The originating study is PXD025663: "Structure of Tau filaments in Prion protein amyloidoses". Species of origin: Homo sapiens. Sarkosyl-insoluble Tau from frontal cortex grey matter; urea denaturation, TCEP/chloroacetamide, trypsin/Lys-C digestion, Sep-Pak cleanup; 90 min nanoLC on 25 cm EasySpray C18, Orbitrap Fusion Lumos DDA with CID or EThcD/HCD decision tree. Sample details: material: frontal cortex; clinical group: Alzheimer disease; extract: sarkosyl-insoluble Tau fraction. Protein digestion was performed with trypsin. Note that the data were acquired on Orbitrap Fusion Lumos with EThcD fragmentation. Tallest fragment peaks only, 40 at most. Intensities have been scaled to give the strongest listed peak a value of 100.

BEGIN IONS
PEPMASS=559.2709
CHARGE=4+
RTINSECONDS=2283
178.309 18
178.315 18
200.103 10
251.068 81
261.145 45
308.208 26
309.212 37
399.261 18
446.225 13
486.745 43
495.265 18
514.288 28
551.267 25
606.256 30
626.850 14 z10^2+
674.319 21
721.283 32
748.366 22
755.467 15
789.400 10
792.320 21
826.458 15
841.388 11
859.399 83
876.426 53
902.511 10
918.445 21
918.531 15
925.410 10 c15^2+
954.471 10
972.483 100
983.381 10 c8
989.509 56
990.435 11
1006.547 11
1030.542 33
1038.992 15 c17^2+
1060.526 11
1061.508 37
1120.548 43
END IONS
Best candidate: AEM[Oxidation]M[Oxidation]ELNDRFASYIEKVR
P(correct): 60%